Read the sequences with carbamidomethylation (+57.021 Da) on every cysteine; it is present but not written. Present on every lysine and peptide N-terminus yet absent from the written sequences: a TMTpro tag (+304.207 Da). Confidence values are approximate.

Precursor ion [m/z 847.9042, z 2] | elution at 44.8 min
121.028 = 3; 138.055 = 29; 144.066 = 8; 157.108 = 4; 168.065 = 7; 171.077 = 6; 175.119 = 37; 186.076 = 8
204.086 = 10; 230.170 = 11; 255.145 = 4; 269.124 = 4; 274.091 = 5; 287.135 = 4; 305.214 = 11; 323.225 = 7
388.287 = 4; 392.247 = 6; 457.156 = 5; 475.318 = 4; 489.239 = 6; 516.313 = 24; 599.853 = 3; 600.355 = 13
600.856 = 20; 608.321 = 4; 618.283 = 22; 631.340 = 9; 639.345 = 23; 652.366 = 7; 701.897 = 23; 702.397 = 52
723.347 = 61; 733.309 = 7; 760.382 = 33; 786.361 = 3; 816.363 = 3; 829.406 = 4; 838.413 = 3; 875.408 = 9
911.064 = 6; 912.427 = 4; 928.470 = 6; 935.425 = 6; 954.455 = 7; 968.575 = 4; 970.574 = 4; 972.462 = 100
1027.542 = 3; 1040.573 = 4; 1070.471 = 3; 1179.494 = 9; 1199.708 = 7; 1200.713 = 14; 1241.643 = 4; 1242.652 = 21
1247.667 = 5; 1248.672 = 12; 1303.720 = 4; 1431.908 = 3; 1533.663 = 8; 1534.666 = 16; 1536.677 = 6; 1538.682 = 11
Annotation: 175.119 (y_1), 516.313 (y_4), 631.340 (y_5), 760.382 (y_6), 875.408 (y_7), 972.462 (y_8), 392.247 (b_1), 608.321 (b_3), 723.347 (b_4), 935.425 (b_6), 1179.494 (b_8), 157.108 (y_1-H2O), 287.135 (y_2-NH3), 954.455 (y_8-H2O), 1070.471 (y_9-NH3), 457.156 (int(EDPN[Deamidated])), 305.214 (intact tag)
Rank 1: SSEDPN[Deamidated]EDIVER, very high, 99%
Mods: deamidation on N6
Chemical formula: C63[13C]7H112N16[15N]2O30
Calculated mass: 1693.7967 Da
Precursor error: -1.7 ppm
Intensity explained: 43%
Cleavages seen: 8 of 11
Protein match: Immunoglobulin J chain (JCHAIN, P01591)
Species: Homo sapiens
Precursor neutral mass: 1693.794 Da
Order taken from the database: S2-E3, I9-E11

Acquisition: Organism(s): Homo sapiens. The sample was digested using trypsin. Fragment spectra were generated by HCD and measured on Orbitrap Exploris 480.